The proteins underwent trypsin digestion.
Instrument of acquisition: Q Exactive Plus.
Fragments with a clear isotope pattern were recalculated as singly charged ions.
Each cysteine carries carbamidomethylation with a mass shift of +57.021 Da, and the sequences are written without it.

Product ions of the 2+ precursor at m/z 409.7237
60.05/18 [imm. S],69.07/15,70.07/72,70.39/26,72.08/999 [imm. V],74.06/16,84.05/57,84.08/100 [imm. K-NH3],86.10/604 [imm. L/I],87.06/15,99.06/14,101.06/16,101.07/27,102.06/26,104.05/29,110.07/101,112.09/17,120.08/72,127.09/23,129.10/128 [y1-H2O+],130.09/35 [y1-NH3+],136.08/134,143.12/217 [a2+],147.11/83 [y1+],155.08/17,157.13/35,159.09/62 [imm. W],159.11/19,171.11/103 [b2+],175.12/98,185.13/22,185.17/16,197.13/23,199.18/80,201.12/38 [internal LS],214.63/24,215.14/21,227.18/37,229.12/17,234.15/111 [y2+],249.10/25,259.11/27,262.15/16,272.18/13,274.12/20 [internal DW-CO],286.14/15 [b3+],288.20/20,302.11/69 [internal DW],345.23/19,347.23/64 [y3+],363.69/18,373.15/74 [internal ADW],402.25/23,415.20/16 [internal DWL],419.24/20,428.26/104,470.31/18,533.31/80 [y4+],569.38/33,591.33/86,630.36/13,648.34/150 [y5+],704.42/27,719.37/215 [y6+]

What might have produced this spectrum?
VADWLSK
Confidence in the match: 98%

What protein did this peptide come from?
Homoserine kinase (thrB, A0AB37VCB7), residues 279 to 285.